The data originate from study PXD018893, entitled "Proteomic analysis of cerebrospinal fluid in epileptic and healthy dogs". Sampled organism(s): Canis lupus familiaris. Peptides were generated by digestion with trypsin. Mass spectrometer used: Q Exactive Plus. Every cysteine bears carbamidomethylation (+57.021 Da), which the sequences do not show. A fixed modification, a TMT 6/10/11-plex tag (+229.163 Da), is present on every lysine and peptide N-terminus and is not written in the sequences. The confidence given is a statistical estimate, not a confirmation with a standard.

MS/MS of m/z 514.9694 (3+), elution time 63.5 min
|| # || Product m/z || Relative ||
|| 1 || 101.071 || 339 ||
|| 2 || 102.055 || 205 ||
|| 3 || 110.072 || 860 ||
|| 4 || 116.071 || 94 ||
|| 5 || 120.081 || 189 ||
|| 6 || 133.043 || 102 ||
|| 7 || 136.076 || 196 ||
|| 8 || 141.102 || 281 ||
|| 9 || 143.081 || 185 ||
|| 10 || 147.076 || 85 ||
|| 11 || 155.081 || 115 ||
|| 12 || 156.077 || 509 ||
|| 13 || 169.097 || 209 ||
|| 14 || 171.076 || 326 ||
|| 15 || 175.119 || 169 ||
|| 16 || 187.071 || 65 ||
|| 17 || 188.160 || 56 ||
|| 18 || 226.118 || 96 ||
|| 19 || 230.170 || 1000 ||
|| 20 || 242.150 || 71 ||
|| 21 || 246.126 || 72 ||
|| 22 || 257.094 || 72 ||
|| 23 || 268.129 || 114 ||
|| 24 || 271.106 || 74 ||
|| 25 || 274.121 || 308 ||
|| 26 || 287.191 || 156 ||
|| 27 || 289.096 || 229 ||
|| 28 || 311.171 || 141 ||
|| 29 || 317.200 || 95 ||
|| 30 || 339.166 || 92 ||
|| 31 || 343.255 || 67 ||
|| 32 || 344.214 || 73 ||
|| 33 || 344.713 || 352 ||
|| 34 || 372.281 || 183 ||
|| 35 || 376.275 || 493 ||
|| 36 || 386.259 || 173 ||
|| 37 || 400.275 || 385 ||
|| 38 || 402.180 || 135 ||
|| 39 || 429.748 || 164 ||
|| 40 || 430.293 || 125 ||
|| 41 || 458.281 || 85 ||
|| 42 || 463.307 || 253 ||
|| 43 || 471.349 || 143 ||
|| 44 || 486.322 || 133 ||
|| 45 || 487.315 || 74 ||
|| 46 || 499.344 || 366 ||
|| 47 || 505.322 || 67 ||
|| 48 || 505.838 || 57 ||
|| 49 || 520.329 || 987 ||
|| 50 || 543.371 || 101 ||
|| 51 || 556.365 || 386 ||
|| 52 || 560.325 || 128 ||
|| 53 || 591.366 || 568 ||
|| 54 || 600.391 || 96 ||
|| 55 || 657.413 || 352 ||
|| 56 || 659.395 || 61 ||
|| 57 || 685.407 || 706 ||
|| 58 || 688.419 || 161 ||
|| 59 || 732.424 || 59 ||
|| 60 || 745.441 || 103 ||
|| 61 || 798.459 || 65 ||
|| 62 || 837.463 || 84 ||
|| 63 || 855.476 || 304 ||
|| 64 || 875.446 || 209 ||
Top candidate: GIVGEP[+15.9949]GPAGSK
Estimated confidence: about even
Next best: GLVGEP[+15.9949]GPAGSK, about even
Precursor neutral mass: 1541.886 Da
Fragment ions (top candidate): 376.275 y1, 463.307 y2, 520.329 y3, 591.366 y4, 688.419 y5, 344.713 y5^2, 745.441 y6, 429.748 y7^2, 287.191 b1, 400.275 b2, 499.344 b3, 556.365 b4, 685.407 b5, 798.459 b6, 855.476 b7, 837.463 b7-H2O, 372.281 a2, 471.349 a3, 657.413 a5, 141.102 internal PA-CO, 143.081 internal P[+15.9949]G-CO, 155.081 internal GP, 169.097 internal PA, 171.076 internal P[+15.9949]G, 187.071 internal GE, 226.118 internal GPA, 268.129 internal P[+15.9949]GP, 339.166 internal P[+15.9949]GPA, 102.055 E immonium, 230.170 cleaved tag